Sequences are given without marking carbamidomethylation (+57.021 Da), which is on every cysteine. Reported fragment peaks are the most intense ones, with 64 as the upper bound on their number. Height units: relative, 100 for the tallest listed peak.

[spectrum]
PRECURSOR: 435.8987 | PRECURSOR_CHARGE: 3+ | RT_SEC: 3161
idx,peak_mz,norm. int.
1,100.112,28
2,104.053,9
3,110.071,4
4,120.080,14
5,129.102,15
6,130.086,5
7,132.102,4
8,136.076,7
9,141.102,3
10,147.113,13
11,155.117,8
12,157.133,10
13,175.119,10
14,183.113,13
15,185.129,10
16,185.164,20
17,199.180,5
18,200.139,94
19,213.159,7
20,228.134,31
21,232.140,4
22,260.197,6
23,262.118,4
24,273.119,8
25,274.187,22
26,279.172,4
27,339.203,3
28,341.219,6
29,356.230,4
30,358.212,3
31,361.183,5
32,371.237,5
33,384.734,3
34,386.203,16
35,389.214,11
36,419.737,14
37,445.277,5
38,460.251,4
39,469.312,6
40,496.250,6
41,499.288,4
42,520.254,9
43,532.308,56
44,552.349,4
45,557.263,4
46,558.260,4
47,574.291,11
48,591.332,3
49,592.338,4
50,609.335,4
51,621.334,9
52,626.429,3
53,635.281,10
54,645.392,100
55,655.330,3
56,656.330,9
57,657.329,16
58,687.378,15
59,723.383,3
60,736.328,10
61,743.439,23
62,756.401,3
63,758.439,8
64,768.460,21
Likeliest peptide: KLNLTTDMDVR
Confidence in the match: 90%
PTMs: none
Chemical formula: C54H96N16O19S
Matched intensity: 12%
Backbone bonds with an ion: 8 of 10
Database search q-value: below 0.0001
Neutral mass: 1304.674 Da
Peak assignments: imm M 104.053, y1 175.119, y2 274.187, b3-NH3 339.203, b3 356.230, y3 389.214, b4 469.312, y4 520.254, b5-H2O 552.349, y5 635.281, y6 736.328
Probable co-eluting peptide: NIISNALK (2+), giving y1 147.113, b2 228.134, y2 260.197, b3 341.219, y4 445.277, y5 532.308, y6 645.392

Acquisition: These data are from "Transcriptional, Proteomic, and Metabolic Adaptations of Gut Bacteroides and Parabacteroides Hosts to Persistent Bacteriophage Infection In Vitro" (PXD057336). enzyme=trypsin. The mass spectrometer used was Orbitrap Exploris 480, with HCD as the fragmentation method.